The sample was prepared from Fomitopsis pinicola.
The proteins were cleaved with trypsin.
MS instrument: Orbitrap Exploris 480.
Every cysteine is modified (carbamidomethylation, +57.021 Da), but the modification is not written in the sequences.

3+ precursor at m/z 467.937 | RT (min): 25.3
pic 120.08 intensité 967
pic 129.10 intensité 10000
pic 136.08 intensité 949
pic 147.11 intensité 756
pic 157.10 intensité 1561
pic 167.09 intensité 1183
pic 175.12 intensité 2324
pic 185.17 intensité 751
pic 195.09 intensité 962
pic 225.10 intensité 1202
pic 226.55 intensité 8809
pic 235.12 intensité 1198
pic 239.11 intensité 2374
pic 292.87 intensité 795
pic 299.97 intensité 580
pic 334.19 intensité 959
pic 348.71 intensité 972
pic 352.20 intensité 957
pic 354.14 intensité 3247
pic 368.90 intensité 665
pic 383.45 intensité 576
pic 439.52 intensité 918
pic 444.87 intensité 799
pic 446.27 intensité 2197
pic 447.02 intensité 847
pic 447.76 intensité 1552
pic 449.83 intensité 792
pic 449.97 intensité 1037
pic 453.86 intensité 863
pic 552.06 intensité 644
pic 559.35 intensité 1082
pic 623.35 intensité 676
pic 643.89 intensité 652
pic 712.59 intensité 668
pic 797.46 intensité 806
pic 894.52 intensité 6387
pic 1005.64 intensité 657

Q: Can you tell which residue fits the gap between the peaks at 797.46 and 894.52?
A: It works out to 97.06, which fits proline (P) (residue mass 97.05).

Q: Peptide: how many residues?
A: Residue count: 13.

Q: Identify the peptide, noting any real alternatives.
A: GVLTHPTHIASLR
Probability: 99%

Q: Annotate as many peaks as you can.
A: 129.10 -> a(2), 157.10 -> b(2), 175.12 -> y(1), 235.12 -> internal HP, 239.11 -> internal TH, 334.19 -> internal LTH-H2O, 348.71 -> y(6) 2+, 352.20 -> internal LTH, 446.27 -> y(4), 447.76 -> y(8) 2+, 559.35 -> y(5), 623.35 -> y(11) 2+, 797.46 -> y(7), 894.52 -> y(8)

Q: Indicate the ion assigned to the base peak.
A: The ion a(2) accounts for m/z 129.10: the first 2 residues (GV), charge 1+, minus CO.

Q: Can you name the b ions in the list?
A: b2.

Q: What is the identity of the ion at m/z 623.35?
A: For m/z 623.35, the assignment is y(11) 2+: the last 11 residues (LTHPTHIASLR), charge 2+.